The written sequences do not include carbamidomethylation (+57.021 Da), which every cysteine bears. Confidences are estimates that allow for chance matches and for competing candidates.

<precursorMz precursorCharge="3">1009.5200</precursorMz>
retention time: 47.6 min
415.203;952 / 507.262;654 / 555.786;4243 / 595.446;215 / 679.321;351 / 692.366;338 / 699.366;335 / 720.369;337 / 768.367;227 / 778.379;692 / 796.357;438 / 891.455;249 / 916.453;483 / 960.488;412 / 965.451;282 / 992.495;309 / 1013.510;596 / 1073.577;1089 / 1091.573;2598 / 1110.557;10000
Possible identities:
* LSLPTGYM[Oxidation]LVPYATFFVPPGTGGGGGGTPAK | low
* LSLP[Oxidation]TGYMLVPYATFFVPPGTGGGGGGTPAK | very low
Positional isomers that this scan does not fully resolve.
Peak identities, assuming the first:
  916.45 y12
  1013.51 y13
  507.26 y13++
  1110.56 y14
  555.79 y14++
  992.50 b9
  1091.57 b10
  1073.58 b10-H2O

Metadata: The sample was taken from Arabidopsis thaliana. The sample: strain: Col-0; time: 2.5 weeks growth; medium: soil, 16 hour photoperiod. Proteolysis: trypsin. Instrument of acquisition: Q Exactive.